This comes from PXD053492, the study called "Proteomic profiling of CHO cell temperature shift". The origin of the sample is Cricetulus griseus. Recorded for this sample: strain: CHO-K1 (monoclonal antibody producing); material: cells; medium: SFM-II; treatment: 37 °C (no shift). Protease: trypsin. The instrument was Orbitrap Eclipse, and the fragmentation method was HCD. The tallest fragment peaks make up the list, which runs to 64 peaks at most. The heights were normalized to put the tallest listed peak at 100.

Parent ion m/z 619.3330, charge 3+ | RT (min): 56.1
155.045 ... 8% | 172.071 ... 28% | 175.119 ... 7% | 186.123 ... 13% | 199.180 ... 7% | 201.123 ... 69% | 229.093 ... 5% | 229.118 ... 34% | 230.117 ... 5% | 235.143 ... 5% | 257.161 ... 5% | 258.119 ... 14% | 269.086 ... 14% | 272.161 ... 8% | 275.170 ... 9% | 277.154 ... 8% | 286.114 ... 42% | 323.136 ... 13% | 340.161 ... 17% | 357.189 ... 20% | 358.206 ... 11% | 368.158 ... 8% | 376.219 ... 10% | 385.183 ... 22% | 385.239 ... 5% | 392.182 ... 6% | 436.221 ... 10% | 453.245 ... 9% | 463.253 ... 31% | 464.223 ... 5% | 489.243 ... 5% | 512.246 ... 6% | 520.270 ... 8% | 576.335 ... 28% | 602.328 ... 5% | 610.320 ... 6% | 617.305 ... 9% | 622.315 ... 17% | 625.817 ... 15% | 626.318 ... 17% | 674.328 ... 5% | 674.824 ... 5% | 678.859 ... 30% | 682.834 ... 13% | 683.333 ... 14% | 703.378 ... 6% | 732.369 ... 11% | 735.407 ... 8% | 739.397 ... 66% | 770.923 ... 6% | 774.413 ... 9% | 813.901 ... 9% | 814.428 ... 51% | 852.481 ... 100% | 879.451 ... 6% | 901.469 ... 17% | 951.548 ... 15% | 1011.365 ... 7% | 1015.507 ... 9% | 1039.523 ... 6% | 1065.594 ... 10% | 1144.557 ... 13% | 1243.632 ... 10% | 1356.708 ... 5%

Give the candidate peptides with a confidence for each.
  VESAILVENPKDEGTVR: fairly high, 90%

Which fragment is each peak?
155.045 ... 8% none | 172.071 ... 28% none | 175.119 ... 7% y1 | 186.123 ... 13% none | 199.180 ... 7% none | 201.123 ... 69% a2 | 229.093 ... 5% none | 229.118 ... 34% b2 | 230.117 ... 5% none | 235.143 ... 5% none | 257.161 ... 5% y2-NH3 | 258.119 ... 14% none | 269.086 ... 14% none | 272.161 ... 8% int(SAI) | 275.170 ... 9% none | 277.154 ... 8% none | 286.114 ... 42% none | 323.136 ... 13% none | 340.161 ... 17% none | 357.189 ... 20% none | 358.206 ... 11% y3-NH3 | 368.158 ... 8% none | 376.219 ... 10% none | 385.183 ... 22% none | 385.239 ... 5% none | 392.182 ... 6% none | 436.221 ... 10% none | 453.245 ... 9% none | 463.253 ... 31% none | 464.223 ... 5% none | 489.243 ... 5% none | 512.246 ... 6% none | 520.270 ... 8% none | 576.335 ... 28% none | 602.328 ... 5% none | 610.320 ... 6% none | 617.305 ... 9% none | 622.315 ... 17% y11 2+ | 625.817 ... 15% none | 626.318 ... 17% none | 674.328 ... 5% none | 674.824 ... 5% none | 678.859 ... 30% y12 2+ | 682.834 ... 13% none | 683.333 ... 14% none | 703.378 ... 6% none | 732.369 ... 11% b14-H2O 2+ | 735.407 ... 8% y13 2+ | 739.397 ... 66% none | 770.923 ... 6% y14 2+ | 774.413 ... 9% none | 813.901 ... 9% none | 814.428 ... 51% y15 2+ | 852.481 ... 100% none | 879.451 ... 6% none | 901.469 ... 17% y8 | 951.548 ... 15% none | 1011.365 ... 7% none | 1015.507 ... 9% y9 | 1039.523 ... 6% none | 1065.594 ... 10% none | 1144.557 ... 13% y10 | 1243.632 ... 10% y11 | 1356.708 ... 5% y12
Probably mixed in: GNNVLYISTQK, charge 2, m/z 618.83; its peaks: b2 172.071, y2 275.170, b3 286.114, y3 376.219, b4 385.183, y4 463.253, y5 576.335, y6 739.397, b7 774.413, y7 852.481, y8 951.548, y9 1065.594